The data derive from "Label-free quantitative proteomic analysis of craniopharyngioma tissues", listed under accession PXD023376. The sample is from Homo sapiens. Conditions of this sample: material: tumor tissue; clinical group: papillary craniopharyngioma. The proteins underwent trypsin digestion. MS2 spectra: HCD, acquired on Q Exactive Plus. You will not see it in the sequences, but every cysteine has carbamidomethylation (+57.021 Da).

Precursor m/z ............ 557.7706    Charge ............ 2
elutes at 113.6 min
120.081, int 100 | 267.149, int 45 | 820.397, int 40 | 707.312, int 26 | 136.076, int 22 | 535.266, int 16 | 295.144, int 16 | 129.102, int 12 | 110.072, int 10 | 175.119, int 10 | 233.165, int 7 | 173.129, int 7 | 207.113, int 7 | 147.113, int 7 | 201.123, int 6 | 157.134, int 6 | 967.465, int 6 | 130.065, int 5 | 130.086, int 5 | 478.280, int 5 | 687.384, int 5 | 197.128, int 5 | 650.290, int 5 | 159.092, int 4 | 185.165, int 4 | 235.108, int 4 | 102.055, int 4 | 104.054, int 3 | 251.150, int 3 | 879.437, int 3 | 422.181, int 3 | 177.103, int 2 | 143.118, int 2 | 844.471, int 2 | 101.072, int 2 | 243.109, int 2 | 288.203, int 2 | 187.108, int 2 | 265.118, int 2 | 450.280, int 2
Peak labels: immonium F at 120.081, y(1) at 175.119, a(2) at 267.149, b(2) at 295.144, y(3) at 422.181, y(4) at 535.266, y(5) at 650.290, y(6) at 707.312, y(7) at 820.397, y(8) at 967.465
ID: FFLGDLCSR (firm)
Modifications: only the fixed ones
Elemental formula: C50H75N13O14S
Error: -1.0 ppm
Explained intensity: 64%
Protein: Sterol-4-alpha-carboxylate 3-dehydrogenase, decarboxylating (NSDHL, Q15738)
Organism: Homo sapiens
Precursor neutral mass: 1113.527 Da
Order not fixed by the main ion series: C7-S8